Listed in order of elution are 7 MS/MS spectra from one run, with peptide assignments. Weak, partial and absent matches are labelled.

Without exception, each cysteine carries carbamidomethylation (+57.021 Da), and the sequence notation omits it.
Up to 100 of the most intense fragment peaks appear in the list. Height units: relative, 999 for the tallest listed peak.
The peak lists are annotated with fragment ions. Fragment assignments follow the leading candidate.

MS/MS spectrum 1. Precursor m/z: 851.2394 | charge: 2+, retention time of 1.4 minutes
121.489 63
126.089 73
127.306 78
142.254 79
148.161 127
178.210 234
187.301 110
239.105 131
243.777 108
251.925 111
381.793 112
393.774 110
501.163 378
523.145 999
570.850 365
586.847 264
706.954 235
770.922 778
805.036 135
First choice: unknown

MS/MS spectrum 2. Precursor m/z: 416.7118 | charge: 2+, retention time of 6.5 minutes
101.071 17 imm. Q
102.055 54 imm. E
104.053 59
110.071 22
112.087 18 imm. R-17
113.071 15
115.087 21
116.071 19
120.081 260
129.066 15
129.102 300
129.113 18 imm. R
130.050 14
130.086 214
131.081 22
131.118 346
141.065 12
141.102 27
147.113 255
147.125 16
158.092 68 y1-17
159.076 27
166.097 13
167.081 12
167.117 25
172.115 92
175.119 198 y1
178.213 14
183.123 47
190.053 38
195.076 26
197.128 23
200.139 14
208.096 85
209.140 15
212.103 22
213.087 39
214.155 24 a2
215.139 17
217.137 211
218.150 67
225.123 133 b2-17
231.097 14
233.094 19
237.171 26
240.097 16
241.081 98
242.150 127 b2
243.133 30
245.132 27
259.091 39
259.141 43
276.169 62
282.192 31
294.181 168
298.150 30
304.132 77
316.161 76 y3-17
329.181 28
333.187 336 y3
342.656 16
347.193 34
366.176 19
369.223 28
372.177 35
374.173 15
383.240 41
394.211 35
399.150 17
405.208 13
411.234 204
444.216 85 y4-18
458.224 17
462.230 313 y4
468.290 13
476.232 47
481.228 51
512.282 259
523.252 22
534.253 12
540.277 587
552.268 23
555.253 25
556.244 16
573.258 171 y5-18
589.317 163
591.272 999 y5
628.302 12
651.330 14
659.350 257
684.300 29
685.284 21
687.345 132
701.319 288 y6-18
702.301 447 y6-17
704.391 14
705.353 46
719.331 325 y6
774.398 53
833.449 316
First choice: LQEEASR
Reliability: very likely
Precursor error: +0.5 ppm | Share of listed intensity explained: 39% | Bonds covered: 5 of 6

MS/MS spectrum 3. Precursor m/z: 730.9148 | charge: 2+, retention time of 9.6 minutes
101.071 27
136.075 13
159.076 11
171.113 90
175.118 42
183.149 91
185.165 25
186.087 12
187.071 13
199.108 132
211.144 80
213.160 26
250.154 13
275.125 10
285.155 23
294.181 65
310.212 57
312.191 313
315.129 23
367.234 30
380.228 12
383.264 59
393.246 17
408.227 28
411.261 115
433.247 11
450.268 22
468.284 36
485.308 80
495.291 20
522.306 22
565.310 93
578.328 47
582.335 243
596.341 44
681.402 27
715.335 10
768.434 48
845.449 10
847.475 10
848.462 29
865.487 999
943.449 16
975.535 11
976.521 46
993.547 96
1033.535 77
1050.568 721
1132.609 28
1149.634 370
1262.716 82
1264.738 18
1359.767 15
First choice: not identified

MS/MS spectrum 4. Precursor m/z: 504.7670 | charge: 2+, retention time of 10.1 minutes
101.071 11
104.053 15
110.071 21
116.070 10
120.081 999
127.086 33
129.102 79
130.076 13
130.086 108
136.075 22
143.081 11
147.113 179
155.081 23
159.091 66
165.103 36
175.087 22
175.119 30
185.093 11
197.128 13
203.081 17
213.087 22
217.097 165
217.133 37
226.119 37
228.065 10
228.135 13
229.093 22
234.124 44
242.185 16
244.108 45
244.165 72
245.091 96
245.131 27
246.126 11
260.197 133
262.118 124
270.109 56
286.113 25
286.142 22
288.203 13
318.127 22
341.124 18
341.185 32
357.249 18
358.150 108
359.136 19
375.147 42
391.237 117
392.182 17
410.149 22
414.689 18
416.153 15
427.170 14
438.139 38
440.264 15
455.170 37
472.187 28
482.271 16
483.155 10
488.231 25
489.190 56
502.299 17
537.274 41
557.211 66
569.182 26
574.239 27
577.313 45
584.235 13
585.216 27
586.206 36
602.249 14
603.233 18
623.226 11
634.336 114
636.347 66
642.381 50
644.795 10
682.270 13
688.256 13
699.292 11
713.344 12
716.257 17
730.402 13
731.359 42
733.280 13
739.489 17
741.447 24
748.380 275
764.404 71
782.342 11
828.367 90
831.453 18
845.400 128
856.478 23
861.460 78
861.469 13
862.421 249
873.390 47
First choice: unknown
Some peaks fit a peptide that may have been co-isolated: FNNGWMIK [z=2] - 147.113 = y1; 260.197 = y2; 262.118 = b2; 391.237 = y3; 577.313 = y4; 634.336 = y5; 748.380 = y6; 862.421 = y7

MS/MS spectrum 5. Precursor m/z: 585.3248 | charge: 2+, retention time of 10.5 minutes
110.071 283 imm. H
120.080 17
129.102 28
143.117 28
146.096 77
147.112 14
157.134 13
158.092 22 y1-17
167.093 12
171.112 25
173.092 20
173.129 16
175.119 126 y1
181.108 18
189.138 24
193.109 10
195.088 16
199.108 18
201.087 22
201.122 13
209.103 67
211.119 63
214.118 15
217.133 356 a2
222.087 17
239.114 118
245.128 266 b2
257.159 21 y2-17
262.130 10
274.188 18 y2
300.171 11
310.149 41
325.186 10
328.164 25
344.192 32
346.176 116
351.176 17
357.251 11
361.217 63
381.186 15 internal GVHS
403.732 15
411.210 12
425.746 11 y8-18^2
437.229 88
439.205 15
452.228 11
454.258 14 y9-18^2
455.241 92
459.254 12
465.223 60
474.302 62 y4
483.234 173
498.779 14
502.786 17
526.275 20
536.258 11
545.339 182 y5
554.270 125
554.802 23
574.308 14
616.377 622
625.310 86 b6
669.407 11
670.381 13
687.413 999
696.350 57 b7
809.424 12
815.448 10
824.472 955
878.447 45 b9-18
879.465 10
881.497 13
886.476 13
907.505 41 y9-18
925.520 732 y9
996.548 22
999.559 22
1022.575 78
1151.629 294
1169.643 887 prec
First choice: IMGVHSATVVR
Reliability: long shot

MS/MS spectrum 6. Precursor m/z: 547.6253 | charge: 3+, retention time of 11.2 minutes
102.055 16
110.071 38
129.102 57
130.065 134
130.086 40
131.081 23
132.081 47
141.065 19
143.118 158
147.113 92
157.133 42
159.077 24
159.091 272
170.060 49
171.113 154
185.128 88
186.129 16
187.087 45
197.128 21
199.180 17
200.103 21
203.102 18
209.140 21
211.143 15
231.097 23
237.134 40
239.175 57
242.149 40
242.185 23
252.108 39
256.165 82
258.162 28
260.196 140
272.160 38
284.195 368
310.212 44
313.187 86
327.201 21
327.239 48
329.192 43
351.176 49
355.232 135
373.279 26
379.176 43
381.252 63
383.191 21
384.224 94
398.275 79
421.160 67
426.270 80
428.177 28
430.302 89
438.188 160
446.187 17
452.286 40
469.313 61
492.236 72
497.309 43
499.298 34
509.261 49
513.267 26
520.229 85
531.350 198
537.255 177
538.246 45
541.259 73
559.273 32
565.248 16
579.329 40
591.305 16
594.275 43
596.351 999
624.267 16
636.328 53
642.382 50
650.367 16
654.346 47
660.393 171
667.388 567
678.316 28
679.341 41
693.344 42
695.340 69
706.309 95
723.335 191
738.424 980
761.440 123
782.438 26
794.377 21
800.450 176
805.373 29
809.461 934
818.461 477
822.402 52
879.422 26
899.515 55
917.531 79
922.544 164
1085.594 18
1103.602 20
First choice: unassigned

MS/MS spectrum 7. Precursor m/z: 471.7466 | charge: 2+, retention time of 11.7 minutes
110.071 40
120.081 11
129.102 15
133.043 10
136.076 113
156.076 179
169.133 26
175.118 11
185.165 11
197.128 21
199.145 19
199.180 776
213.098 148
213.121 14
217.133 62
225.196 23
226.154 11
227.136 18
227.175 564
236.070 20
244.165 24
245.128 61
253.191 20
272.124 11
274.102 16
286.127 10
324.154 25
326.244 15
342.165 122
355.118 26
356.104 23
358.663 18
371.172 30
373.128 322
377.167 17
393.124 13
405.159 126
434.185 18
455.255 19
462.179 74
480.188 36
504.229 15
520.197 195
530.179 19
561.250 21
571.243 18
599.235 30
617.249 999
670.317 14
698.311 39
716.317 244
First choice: unidentified

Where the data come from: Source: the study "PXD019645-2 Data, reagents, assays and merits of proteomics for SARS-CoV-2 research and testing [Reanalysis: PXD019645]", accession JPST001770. enzyme=trypsin. MS instrument: Orbitrap Fusion Lumos.